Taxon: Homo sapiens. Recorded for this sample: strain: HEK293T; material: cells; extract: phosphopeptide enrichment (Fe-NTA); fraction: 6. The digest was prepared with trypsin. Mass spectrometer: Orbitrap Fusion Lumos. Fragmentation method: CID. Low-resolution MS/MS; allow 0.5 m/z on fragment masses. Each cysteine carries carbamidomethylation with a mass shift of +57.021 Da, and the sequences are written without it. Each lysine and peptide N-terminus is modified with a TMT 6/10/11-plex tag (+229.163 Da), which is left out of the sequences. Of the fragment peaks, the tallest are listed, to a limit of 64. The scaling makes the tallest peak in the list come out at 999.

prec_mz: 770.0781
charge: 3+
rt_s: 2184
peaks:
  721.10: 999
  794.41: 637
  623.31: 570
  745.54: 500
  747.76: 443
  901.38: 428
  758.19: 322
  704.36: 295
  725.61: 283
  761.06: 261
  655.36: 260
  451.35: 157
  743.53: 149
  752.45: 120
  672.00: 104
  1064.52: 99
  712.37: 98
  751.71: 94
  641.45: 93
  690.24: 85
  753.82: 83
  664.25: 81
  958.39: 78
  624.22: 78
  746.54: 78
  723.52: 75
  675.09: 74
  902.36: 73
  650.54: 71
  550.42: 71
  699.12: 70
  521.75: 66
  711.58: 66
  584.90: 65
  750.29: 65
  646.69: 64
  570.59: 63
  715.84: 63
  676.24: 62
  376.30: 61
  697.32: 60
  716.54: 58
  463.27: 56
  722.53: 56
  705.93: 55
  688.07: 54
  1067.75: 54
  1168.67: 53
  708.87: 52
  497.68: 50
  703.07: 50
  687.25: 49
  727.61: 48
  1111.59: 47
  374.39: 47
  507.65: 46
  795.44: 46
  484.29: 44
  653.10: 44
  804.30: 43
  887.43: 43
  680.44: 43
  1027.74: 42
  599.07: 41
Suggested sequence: PRAS(+79.97)PPPQGPLPGPPGALHR (99%)
Chemical formula: C98[13C]4H164N30[15N]O28P
Calculated monoisotopic mass: 2307.2204 Da
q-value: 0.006
Measured neutral mass: 2307.212 Da
Order not shown by the fragments: P1-S4, P7-Q8, P10-L11, G13-H19
Peaks accounted for: b4 at 721.10; y16^2 at 794.41; b4-98 at 623.31; y15^2 at 745.54; y9 at 901.38; b11-98^2 or y19-18^3 at 655.36; y9^2 at 451.35; b19^3 at 712.37; b4-98 13C at 624.22; y9 13C at 902.36; b9-98^2 at 550.42; b8-98^2 at 521.75; y12^2 at 584.90; y14^2 at 697.32; y12 at 1168.67; y11 at 1111.59; y8 at 804.30